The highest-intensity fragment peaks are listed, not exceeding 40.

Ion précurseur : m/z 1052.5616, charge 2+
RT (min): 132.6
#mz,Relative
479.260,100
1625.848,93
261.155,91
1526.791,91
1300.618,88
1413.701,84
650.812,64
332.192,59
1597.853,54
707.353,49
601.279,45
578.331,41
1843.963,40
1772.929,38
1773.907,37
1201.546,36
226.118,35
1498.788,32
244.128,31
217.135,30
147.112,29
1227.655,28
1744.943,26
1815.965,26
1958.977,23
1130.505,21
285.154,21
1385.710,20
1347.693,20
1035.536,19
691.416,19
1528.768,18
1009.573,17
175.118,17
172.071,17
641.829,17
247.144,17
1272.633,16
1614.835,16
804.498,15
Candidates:
1) MLQEDELRDAVLLVFANK	99%
Modifications: none
Mass error: +2.5 ppm
Backbone bonds with an ion: 9 of 17
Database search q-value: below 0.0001
Source protein: ADP-ribosylation factor 5 (ARF5, P84085)
Location: 110-127
Taxon: Homo sapiens
Measured neutral mass: 2103.109 Da
Order taken from the database: M1-D9
Ions assigned: 147.112: y1 | 261.155: y2 | 332.192: y3 | 479.260: y4 | 578.331: y5 | 691.416: y6 | 804.498: y7 | 1130.505: b9 | 1201.546: b10 | 601.279: b10++ | 1300.618: b11 | 650.812: b11++ | 1413.701: b12 | 707.353: b12++ | 1526.791: b13 | 1625.848: b14 | 1772.929: b15 | 1843.963: b16 | 244.128: y2-NH3 | 217.135: a2 | 1385.710: a12 | 1498.788: a13 | 1597.853: a14 | 1815.965: a16 | 247.144: VF internal

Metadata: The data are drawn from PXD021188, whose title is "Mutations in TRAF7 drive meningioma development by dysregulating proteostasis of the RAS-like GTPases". The analysed material came from Homo sapiens. The study asks how loss of the E3 ubiquitin ligase TRAF7, mutated in meningioma, rewires the proteome of primary meningeal cells. These shotgun proteome runs likely compare TRAF7 knockdown (shTRAF7) with GFP control knockdown (shGFP), in triplicate. Sample details: material: primary meningeal cells; extract: tryptic digest, total proteome. For digestion, trypsin was used. Tandem mass spectra were obtained on Q Exactive HF.